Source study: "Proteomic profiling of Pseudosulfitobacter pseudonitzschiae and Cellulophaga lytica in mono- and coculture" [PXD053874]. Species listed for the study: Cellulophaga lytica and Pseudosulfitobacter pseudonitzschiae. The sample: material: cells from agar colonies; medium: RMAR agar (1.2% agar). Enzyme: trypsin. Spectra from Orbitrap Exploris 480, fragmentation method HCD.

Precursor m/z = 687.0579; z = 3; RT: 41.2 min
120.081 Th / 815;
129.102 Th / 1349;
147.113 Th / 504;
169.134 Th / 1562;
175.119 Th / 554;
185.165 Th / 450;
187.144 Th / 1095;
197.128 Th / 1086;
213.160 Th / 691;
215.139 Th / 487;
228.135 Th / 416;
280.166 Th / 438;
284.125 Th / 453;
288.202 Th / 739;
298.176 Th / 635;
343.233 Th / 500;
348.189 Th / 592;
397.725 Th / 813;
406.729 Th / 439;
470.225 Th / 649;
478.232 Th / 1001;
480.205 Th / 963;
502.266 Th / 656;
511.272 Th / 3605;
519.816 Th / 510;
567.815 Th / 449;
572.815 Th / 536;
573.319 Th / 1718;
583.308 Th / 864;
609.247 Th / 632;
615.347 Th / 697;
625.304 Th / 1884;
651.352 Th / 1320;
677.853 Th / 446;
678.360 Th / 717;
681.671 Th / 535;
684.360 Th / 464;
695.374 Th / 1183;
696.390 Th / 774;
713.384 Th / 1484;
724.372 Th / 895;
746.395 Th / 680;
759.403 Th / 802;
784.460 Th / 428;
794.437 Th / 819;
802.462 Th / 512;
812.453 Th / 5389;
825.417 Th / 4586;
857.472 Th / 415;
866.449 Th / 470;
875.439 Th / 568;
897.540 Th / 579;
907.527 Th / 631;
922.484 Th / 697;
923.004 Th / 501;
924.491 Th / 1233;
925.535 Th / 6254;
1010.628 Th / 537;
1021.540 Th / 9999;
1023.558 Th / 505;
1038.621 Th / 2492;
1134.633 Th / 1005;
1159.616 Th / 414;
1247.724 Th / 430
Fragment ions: y1+ = 147.113, y4+ = 478.232, y5+ = 625.304, y6+ = 724.372, y7+ = 825.417, y8+ = 924.491, y9+ = 1021.540, y9++ = 511.272, y10+ = 1134.633, y10++ = 567.815, y11+ = 1247.724, b3+ = 343.233, b7+ = 713.384, b8+ = 812.453, b8++ = 406.729, b9+ = 925.535, b10+ = 1038.621, b10++ = 519.816, y1-H2O+ = 129.102, y9-H2O++ = 502.266, y11-H2O++ = 615.347, b7-H2O+ = 695.374, b7-H2O++ = 348.189, b8-H2O+ = 794.437, b8-H2O++ = 397.725, b9-H2O+ = 907.527, a8+ = 784.460, a9+ = 897.540, a10+ = 1010.628, int(PV-CO) = 169.134, int(VI-CO) = 185.165, int(IT-CO) = 187.144, int(PV) = 197.128, int(VI) = 213.160, int(IT) = 215.139, int(PVT-H2O) = 280.166, int(PGE) = 284.125, int(PVT) = 298.176, int(PGESV) = 470.225, int(PGESVI) = 583.308, F immonium = 120.081
Peptide call: KITPGESVILPVTVFAMEK (almost certain, 99%)
Monoisotopic mass: 2058.1435 Da
Precursor mass error: +4.1 ppm
Intensity explained: 80%
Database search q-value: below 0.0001
Protein: Alpha-2-macroglobulin domain protein (Celly_1124, F0RFK4)
Protein positions: 1245-1263
Protein's organism: Cellulophaga lytica